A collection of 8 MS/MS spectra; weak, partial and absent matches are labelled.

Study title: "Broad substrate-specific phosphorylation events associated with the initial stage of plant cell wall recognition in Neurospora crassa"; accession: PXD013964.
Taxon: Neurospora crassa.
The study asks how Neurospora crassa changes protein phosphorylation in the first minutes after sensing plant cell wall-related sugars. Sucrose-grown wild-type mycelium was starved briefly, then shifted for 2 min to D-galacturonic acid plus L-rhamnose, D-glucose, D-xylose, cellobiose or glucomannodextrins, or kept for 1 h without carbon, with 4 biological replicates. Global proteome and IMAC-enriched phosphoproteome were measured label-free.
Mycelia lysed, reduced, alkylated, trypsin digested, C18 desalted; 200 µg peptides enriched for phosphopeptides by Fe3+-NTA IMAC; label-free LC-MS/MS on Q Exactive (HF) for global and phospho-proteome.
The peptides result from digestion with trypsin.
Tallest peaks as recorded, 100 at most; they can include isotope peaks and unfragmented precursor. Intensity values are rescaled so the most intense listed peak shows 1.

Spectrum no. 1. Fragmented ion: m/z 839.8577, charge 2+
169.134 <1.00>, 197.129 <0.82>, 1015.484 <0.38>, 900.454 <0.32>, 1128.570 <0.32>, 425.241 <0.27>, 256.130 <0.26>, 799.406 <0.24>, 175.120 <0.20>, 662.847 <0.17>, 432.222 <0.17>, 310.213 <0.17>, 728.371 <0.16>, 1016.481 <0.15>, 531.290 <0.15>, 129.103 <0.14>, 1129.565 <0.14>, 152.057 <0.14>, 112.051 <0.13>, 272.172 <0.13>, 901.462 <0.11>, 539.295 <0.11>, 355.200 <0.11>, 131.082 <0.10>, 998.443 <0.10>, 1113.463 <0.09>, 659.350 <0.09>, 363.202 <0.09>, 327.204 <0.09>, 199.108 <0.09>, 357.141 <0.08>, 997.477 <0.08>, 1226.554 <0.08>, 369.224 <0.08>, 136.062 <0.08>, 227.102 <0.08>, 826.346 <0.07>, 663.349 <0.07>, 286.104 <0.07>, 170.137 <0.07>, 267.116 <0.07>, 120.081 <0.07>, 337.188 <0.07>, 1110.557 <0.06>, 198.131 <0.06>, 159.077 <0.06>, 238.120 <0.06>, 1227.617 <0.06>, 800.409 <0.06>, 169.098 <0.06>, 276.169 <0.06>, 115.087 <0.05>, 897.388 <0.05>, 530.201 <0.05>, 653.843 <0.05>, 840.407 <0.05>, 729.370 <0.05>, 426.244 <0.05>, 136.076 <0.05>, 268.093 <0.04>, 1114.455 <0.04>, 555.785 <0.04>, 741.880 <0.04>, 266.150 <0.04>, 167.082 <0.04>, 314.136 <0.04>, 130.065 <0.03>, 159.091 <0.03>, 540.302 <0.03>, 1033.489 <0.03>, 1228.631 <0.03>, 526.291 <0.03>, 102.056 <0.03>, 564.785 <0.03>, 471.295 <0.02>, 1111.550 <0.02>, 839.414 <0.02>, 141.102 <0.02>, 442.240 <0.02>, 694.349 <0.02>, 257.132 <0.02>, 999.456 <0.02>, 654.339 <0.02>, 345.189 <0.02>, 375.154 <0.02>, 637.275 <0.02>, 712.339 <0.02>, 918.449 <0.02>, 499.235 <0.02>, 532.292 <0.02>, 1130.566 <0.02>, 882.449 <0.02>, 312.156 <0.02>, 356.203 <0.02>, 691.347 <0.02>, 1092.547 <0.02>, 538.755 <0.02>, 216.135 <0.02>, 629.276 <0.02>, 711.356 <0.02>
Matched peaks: y1 (175.120) | y2 (276.169) | y3 (363.202) | y4 (530.201) | y5 (629.276) | b2 (159.077) | b3 (256.130) | b4 (355.200) | y3-H2O (345.189) | y4-H3PO4 (432.222) | y5-H3PO4 (531.290) | y6-H3PO4 (659.350) | y7-H3PO4 (826.346) | y8-H3PO4 (897.388) | y9-H3PO4 (998.443) | y10-H3PO4 (1113.463) | y11-H3PO4 (1226.554) | b3-H2O (238.120) | b4-H2O (337.188) | a2 (131.082) | a4 (327.204) | int. PVL (310.213) | int. PVLD (425.241) | int. PVLDT (526.291) | b3 M+1 (257.132) | b4 M+1 (356.203) | int. PVLD M+1 (426.244) | y5-H3PO4 M+1 (532.292)
ID: SAPVLDTAS(ph)QVS(ph)STR (confidence 0.50); alternatively SAPVLDT(ph)ASQVS(ph)STR (confidence 0.30); alternatively SAPVLDTAS(ph)QVSS(ph)TR (confidence 0.10); alternatively SAPVLDT(ph)ASQVSS(ph)TR (confidence 0.05)
Protein match: Phosphatidylserine decarboxylase proenzyme 2 (PSD2, Q1K8E2); Position in protein: 191-205

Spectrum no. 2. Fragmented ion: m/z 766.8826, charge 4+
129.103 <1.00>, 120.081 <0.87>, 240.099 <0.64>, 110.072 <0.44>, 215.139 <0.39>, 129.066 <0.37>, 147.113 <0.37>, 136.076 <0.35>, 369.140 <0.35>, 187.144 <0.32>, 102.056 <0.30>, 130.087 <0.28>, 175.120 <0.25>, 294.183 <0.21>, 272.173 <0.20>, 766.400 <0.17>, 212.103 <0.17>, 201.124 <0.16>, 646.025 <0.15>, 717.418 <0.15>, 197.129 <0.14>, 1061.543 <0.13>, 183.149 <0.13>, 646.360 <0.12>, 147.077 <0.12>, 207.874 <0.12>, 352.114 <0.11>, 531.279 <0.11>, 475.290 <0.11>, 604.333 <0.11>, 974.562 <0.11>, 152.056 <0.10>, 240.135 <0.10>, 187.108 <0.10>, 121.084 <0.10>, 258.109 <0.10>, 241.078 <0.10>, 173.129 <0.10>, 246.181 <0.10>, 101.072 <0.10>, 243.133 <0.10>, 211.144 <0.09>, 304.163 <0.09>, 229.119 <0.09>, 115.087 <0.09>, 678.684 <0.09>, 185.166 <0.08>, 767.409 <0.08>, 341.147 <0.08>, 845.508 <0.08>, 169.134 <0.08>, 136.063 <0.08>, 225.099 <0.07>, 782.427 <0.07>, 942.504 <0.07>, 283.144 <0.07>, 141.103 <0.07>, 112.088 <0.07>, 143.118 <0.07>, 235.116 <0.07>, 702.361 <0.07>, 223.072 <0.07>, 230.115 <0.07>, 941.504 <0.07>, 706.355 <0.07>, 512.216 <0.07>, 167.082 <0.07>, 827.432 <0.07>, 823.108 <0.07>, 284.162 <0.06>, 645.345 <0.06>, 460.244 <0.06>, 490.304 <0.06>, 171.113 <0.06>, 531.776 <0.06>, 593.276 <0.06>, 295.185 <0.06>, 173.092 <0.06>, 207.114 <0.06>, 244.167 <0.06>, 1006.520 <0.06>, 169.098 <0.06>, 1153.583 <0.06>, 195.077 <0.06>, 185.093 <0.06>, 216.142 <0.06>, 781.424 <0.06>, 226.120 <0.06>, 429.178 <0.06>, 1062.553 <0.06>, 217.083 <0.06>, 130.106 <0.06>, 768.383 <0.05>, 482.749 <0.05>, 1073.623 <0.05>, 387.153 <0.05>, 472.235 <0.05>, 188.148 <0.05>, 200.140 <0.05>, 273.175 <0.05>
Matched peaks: y1 (147.113) | y2 (246.181) | y4 (475.290) | y5 (604.333) | y6 (717.418) | y7 (845.508) | y8 (974.562) | y9 (1073.623) | y11++ (645.345) | b2 (258.109) | b3 (387.153) | y1-H2O (129.103) | y1-NH3 (130.087) | b2-H2O (240.099) | b3-H2O (369.140) | a1 (102.056) | a2 (230.115) | immonium Q (101.072) | immonium H (110.072) | y1-H2O M+1 (130.106)
ID: EQEITS(ph)LSHKNSVLESEVEKLETQVK (confidence 0.25); alternatively EQEITSLSHKNS(ph)VLESEVEKLETQVK (confidence 0.20); alternatively EQEIT(ph)SLSHKNSVLESEVEKLETQVK (confidence 0.20); alternatively EQEITSLS(ph)HKNSVLESEVEKLETQVK (confidence 0.10)

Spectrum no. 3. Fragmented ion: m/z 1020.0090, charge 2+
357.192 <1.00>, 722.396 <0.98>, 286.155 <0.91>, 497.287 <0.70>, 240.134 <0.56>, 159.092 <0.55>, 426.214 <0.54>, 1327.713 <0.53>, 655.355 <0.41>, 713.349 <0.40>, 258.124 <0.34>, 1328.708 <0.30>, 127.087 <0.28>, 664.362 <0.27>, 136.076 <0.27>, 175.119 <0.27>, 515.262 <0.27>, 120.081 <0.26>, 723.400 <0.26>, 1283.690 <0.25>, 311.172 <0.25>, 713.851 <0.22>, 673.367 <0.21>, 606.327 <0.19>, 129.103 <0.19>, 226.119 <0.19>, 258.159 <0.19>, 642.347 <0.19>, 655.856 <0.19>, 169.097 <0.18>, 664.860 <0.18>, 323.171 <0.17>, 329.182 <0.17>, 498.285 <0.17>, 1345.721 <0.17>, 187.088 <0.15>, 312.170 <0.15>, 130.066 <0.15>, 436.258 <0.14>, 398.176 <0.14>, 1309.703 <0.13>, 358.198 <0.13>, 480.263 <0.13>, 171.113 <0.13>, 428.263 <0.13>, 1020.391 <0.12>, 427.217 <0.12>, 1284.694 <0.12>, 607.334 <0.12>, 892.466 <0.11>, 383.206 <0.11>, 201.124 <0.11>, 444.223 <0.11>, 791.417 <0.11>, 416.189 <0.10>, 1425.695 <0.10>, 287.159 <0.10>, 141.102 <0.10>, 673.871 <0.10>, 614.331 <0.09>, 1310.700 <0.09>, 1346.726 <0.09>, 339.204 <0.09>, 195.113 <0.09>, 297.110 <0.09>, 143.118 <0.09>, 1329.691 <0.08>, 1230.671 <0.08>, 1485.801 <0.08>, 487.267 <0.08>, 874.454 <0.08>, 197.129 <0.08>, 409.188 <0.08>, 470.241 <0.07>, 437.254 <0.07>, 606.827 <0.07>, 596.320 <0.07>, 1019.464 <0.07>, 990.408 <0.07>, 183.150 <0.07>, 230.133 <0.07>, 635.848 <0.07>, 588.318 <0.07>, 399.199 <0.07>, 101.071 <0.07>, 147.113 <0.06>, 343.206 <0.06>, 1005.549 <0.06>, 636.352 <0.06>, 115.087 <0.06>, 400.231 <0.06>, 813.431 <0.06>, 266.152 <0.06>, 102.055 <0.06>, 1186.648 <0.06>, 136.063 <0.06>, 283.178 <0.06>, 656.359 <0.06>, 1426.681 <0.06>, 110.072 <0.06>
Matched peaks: y1 (175.119) | y3 (343.206) | y4 (400.231) | y5 (497.287) | y7 (722.396) | y13 (1425.695) | y13++ (713.349) | b2 (286.155) | b3 (357.192) | b6 (614.331) | y4-NH3 (383.206) | y5-NH3 (480.263) | y8-H3PO4 (791.417) | y9-H3PO4 (892.466) | y10-H3PO4 (1005.549) | y12-H3PO4 (1230.671) | y13-H3PO4 (1327.713) | y13-H3PO4++ (664.362) | b6-H2O (596.320) | a2 (258.159) | int. AP-CO (141.102) | int. AV-CO (143.118) | int. AP (169.097) | int. AV (171.113) | int. PP (195.113) | int. PQ (226.119) | int. WA (258.124) | int. APP (266.152) | int. PPQ (323.171) | int. AVSA (329.182) | int. PQL (339.204) | int. PPQL (436.258) | int. WAVS (444.223) | immonium Q (101.071) | immonium W (159.092) | b2 M+1 (287.159) | b3 M+1 (358.198) | y13-H3PO4++ M+1 (664.860) | y13++ M+1 (713.851) | y7 M+1 (723.400) | y13-H3PO4 M+1 (1328.708)
ID: VWAVSAPPQLTS(ph)PQPGPAR (confidence 0.95)
Error: -0.1 ppm; Protein match: Striatin Pro11 (ham-3, Q7SCF4); Position in protein: 601-619; Residues the ladder does not order: V1-W2, V4-A6, P7-S12, P13-Q14, P17-A18

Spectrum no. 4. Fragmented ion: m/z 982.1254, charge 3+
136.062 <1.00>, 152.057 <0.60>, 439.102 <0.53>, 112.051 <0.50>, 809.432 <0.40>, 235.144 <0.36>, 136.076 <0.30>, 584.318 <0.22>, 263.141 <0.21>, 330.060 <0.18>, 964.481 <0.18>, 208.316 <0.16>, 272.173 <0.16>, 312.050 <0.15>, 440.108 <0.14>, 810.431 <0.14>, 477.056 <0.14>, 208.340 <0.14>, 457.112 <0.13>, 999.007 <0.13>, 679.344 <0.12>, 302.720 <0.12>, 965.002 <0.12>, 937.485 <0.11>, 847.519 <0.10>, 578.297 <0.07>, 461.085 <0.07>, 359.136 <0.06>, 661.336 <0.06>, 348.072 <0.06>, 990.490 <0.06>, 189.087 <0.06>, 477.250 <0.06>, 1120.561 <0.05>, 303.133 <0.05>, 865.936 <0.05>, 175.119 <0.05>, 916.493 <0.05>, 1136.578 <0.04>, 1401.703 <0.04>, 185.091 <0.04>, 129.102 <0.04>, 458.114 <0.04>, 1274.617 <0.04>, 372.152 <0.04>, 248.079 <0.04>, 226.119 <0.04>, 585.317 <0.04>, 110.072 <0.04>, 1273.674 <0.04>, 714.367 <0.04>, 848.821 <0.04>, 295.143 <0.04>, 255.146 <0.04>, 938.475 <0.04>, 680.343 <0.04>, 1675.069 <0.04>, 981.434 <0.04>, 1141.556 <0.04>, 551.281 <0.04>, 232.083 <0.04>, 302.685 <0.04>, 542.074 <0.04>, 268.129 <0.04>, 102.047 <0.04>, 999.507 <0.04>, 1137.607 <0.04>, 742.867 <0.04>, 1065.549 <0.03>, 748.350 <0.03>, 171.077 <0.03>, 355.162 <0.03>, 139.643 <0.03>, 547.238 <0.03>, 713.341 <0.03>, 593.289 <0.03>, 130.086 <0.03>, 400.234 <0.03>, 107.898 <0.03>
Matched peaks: y1 (175.119) | y2 (272.173) | y3 (400.234) | y5 (584.318) | y7 (809.432) | y8 (937.485) | y9 (1065.549) | y10 (1136.578) | y12 (1401.703) | y17++ (964.481) | b2 (263.141) | y2-NH3 (255.146) | y18-H3PO4++ (999.007) | y21-H3PO4++ (1141.556) | a2 (235.144) | int. TSN (303.133) | immonium H (110.072) | immonium Y (136.076) | y5 M+1 (585.317) | y7 M+1 (810.431) | y18-H3PO4++ M+1 (999.507)
ID: YVTSNSPTS(ph)PTTVQQHAQQPQPSQPR (confidence 0.80); alternatively YVTSNS(ph)PTSPTTVQQHAQQPQPSQPR (confidence 0.10)
Protein match: Meiotic expression up-regulated protein 14 (NCU02540, Q7SHS4); Position in protein: 269-294

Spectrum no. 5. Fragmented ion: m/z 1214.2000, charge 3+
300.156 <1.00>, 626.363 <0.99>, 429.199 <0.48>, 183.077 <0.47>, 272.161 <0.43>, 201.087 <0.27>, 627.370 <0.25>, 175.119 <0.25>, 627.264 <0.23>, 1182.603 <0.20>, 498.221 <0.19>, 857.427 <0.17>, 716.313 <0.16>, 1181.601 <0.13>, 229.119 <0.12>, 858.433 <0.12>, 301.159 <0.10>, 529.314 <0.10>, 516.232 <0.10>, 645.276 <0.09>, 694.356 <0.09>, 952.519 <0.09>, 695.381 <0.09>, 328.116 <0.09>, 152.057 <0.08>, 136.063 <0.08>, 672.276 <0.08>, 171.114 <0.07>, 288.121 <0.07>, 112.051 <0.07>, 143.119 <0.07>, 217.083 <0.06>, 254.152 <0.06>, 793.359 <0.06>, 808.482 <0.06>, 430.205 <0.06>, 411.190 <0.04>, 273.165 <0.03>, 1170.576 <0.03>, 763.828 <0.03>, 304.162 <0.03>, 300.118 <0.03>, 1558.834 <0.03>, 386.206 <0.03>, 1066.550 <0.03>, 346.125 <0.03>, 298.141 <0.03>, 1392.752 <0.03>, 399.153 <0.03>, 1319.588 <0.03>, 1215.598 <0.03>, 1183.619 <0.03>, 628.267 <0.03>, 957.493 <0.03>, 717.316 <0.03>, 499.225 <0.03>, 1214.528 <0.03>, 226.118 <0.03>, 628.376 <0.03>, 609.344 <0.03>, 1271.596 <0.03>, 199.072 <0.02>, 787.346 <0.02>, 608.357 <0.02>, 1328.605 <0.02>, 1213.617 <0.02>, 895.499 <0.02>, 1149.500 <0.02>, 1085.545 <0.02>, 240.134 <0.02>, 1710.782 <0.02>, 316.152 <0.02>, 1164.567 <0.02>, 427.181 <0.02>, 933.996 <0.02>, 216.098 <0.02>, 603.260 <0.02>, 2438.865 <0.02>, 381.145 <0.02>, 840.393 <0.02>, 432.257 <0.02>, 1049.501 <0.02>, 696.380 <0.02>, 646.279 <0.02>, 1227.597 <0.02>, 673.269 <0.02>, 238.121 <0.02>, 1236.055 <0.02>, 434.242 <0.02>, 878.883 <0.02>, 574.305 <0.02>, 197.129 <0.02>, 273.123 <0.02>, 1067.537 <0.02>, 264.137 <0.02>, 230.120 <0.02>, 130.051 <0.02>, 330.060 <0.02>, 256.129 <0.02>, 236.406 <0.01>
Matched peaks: y1 (175.119) | y2 (304.162) | y3 (432.257) | y4 (529.314) | y5 (626.363) | y6 (793.359) | b1 (130.051) | b2 (201.087) | b3 (300.156) | b4 (429.199) | b5 (516.232) | b6 (645.276) | b7 (716.313) | b8 (787.346) | y5-H2O (608.357) | y5-NH3 (609.344) | y6-H3PO4 (695.381) | y8-H3PO4 (895.499) | y9-H3PO4 (952.519) | b2-H2O (183.077) | b4-H2O (411.190) | b5-H2O (498.221) | b6-H2O (627.264) | a3 (272.161) | int. AV-CO (143.119) | int. AV (171.114) | int. ES-H2O (199.072) | int. TN (216.098) | int. ES (217.083) | int. VE (229.119) | int. SEA (288.121) | int. VES-H2O (298.141) | int. VES (316.152) | int. ESE-H2O (328.116) | int. ESE (346.125) | int. VE M+1 (230.120) | a3 M+1 (273.165) | b3 M+1 (301.159) | b4 M+1 (430.205) | b5-H2O M+1 (499.225) | y5 M+1 (627.370) | b6-H2O M+1 (628.267) | y5 M+2 (628.376) | b6 M+1 (646.279) | y6-H3PO4 M+1 (696.380) | b7 M+1 (717.316)
ID: (ac)-SAVESEAATNANNTTSNQNNNSSQNGSLS(ph)PPKER (confidence 0.99)
Error: +3.1 ppm; Protein match: HTH CENPB-type domain-containing protein (NCU06592, Q7S9S3); Position in protein: 2-35; Residues the ladder does not order: T9-L28

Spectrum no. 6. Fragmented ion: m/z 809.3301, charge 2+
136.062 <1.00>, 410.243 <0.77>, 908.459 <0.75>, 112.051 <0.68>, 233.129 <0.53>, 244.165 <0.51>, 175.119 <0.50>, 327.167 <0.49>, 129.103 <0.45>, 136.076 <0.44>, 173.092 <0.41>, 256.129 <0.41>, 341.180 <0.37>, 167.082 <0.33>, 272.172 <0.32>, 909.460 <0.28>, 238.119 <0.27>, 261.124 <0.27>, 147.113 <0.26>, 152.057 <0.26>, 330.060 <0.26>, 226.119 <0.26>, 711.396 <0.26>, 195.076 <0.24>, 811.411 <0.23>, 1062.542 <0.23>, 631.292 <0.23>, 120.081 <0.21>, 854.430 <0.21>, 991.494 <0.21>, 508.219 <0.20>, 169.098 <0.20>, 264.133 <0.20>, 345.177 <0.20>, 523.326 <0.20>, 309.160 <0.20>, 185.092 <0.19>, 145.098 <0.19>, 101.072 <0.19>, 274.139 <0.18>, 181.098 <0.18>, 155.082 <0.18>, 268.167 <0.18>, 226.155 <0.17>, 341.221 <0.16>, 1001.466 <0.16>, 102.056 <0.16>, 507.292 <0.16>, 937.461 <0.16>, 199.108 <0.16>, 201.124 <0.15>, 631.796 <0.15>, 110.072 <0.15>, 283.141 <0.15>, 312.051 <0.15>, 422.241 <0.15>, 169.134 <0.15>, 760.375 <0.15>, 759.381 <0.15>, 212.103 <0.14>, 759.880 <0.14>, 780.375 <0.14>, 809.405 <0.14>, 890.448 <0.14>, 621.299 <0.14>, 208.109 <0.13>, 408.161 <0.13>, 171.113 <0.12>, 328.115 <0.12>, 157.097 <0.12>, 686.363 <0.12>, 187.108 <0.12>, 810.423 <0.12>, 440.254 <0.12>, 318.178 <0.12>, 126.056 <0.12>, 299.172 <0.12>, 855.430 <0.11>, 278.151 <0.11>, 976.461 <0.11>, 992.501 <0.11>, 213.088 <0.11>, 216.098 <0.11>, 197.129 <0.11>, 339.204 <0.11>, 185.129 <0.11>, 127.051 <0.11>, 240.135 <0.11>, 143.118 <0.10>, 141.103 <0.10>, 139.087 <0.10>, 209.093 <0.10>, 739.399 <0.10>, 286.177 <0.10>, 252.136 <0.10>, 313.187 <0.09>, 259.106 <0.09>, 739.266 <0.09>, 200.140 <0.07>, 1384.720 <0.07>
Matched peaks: y1 (147.113) | y2 (244.165) | y4 (508.219) | y5 (621.299) | b3 (259.106) | y1-H2O (129.103) | y2-H2O (226.155) | y3-H3PO4 (313.187) | y4-H3PO4 (410.243) | y5-H3PO4 (523.326) | y7-H3PO4 (739.399) | y8-H3PO4 (854.430) | y9-H3PO4 (1001.466) | y11-H3PO4++ (631.292) | b2-H2O (127.051) | immonium Y (136.076) | y11-H3PO4++ M+1 (631.796) | y8-H3PO4 M+1 (855.430)
ID: GSNPYM(ox)DTDLPS(ph)PK (confidence 0.99)
Error: +1.7 ppm; Protein match: USP domain-containing protein (NCU00320, U9W8J1); Position in protein: 26-39; Residues the ladder does not order: G1-N3, P4-D9, P11-S12

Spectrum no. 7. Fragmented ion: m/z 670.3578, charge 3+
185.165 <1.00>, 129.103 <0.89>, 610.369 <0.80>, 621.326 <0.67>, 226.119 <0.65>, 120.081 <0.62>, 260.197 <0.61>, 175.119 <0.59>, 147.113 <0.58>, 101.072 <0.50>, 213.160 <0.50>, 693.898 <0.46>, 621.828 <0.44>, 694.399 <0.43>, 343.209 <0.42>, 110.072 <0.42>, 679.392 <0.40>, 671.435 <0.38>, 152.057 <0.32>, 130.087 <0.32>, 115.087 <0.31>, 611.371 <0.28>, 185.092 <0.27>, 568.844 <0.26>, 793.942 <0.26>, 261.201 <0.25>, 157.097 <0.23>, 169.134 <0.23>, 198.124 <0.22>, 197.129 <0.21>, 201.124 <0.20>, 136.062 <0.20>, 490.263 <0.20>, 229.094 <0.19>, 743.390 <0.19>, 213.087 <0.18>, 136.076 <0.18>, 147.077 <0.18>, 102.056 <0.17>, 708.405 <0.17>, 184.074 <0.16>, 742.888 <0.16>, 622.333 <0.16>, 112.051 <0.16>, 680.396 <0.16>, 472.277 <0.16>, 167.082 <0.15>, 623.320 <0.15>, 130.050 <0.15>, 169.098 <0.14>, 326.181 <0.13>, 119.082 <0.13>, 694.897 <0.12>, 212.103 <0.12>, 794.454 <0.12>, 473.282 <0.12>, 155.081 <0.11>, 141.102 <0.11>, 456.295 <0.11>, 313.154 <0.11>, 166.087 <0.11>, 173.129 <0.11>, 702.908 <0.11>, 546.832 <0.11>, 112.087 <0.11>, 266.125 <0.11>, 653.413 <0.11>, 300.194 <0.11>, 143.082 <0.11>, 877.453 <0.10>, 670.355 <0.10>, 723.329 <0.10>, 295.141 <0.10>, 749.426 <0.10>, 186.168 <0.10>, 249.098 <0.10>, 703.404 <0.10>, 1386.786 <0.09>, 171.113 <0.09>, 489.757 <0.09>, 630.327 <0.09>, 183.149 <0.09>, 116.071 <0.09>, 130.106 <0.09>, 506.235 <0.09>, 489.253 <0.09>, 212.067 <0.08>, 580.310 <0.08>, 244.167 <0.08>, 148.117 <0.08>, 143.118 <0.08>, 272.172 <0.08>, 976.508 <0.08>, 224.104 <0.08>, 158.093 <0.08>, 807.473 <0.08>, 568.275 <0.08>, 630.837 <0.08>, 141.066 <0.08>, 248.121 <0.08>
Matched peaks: y1 (175.119) | y3 (343.209) | y4 (456.295) | y6 (610.369) | y15++ (742.888) | b2 (213.160) | b3 (300.194) | y1-NH3 (158.093) | y3-NH3 (326.181) | y7-H3PO4 (679.392) | y15-H3PO4 (1386.786) | y15-H3PO4++ (693.898) | b10-NH3 (877.453) | a2 (185.165) | p+++ (670.355) | int. GGP (212.103) | int. SPQ-H2O (295.141) | int. SPQ (313.154) | immonium Q (101.072) | immonium R-NH3 (112.087) | a2 M+1 (186.168) | y6 M+1 (611.371) | y7-H3PO4 M+1 (680.396) | y15-H3PO4++ M+1 (694.399) | y15-H3PO4++ M+2 (694.897) | y15++ M+1 (743.390)
ID: VISPQPTGGGPLKS(ph)PGLPAR (confidence 0.98)
Error: +0.4 ppm; Protein match: Calponin-homology (CH) domain-containing protein (NCU00277, Q7RZT7); Position in protein: 151-170; Residues the ladder does not order: V1-I2, P4-Q5, P6-S14, P15-G16, P18-A19

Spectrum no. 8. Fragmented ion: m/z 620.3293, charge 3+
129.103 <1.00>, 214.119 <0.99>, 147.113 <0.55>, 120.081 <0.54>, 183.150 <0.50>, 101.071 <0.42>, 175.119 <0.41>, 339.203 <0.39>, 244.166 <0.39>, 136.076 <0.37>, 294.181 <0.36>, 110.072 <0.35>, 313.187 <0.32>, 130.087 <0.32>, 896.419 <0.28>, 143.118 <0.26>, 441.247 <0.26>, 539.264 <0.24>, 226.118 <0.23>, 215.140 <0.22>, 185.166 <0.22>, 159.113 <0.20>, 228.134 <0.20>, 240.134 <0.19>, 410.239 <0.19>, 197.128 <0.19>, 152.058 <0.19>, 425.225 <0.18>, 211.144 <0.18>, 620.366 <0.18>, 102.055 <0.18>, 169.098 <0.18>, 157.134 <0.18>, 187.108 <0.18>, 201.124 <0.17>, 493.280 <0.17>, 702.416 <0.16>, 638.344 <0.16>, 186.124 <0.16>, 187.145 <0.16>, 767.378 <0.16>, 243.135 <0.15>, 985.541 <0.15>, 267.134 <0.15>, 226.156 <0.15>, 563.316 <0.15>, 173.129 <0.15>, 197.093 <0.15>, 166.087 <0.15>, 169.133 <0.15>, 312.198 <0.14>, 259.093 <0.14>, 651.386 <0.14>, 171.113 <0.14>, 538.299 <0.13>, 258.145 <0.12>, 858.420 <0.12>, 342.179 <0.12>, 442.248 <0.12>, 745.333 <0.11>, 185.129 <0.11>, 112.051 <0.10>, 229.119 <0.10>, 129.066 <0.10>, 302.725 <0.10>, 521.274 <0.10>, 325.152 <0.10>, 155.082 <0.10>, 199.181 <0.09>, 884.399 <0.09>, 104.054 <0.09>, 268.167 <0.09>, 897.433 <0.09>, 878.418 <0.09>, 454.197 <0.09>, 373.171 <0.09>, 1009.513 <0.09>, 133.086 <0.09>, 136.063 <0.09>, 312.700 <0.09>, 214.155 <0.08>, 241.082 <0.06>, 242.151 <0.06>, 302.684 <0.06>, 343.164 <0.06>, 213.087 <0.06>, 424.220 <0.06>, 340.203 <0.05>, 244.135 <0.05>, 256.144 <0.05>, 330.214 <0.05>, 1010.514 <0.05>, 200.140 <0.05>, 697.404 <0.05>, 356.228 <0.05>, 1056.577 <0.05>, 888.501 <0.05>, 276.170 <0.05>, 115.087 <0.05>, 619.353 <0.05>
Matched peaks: y1 (147.113) | y2 (294.181) | y3 (425.225) | y4 (539.264) | y6 (767.378) | y7 (896.419) | y8 (1009.513) | b2 (214.119) | b3 (313.187) | b4 (441.247) | b5 (538.299) | b6 (651.386) | y1-H2O (129.103) | y1-NH3 (130.087) | y2-H2O (276.170) | y7-H2O (878.418) | b2-NH3 (197.093) | b4-NH3 (424.220) | b5-NH3 (521.274) | a2 (186.124) | int. EVN-H2O (325.152) | int. QPI (339.203) | int. NVQ (342.179) | int. EVN (343.164) | int. PIQA (410.239) | immonium Q (101.071) | immonium E (102.055) | immonium M (104.054) | immonium F (120.081) | int. QPI M+1 (340.203) | b4 M+1 (442.248) | y8 M+1 (1010.514)
ID: VNVQPIQAIEEVNMFK (confidence 0.99)
Error: +0.1 ppm; Protein match: Nascent polypeptide-associated complex subunit beta (npc-2, Q7SDU4); Position in protein: 49-64; Residues the ladder does not order: V1-N2, Q7-A8, E11-V12